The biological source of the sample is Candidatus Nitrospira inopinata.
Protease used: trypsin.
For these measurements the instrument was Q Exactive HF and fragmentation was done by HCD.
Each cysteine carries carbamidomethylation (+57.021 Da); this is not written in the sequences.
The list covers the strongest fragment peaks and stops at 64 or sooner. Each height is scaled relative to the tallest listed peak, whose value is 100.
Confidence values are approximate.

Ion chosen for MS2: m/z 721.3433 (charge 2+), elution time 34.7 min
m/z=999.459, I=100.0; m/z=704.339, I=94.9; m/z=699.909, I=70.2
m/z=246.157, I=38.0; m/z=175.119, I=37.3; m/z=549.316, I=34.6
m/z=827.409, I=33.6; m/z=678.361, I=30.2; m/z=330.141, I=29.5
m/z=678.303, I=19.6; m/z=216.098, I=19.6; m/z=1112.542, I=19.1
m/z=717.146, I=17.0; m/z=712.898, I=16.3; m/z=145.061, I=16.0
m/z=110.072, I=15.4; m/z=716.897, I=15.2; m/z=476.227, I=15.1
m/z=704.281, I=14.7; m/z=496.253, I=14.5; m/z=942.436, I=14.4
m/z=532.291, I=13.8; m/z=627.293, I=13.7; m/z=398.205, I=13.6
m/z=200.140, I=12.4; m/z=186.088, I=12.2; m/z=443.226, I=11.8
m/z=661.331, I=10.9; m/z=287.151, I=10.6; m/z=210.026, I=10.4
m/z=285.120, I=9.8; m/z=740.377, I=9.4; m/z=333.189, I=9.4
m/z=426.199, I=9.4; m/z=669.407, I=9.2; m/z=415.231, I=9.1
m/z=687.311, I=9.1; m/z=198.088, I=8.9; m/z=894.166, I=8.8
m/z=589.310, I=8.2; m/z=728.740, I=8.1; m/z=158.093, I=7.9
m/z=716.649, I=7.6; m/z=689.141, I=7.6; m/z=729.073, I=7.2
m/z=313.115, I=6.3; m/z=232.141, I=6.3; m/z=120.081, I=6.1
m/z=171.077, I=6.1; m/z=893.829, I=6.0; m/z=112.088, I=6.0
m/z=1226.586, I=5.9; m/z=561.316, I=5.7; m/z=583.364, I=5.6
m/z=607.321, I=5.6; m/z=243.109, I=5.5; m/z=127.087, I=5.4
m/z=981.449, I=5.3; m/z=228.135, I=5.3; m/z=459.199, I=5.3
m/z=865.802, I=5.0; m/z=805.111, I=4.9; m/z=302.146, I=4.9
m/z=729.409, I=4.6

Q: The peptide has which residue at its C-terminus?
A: That is arginine (R).

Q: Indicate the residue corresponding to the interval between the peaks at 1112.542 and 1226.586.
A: The difference is 114.044, which corresponds to asparagine (N), residue mass 114.043.

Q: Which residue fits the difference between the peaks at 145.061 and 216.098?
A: Observed 71.037, residue mass 71.037, matched to alanine (A).

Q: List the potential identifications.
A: SGANIGN[Deamidated]SLMYTGR
How sure: secure, 99%

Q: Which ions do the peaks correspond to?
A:
999.46	y(9)
175.12	y(1)
827.41	y(7)
330.14	b(4)
216.10	b(3)
1112.54	y(10)
145.06	b(2)
496.25	y(4)
942.44	y(8)
627.29	y(5)
443.23	b(5)
740.38	y(6)
333.19	y(3)
426.20	b(5)-NH3
415.23	a(5)
198.09	b(3)-H2O
158.09	y(1)-NH3
313.12	b(4)-NH3
232.14	y(2)
112.09	imm R-NH3
1226.59	y(11)
243.11	internal GAN
981.45	y(9)-H2O
302.15	a(4)

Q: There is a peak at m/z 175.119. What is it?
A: The peak at m/z 175.119 is assigned to y(1), which represents the last residue (R), charge 1+.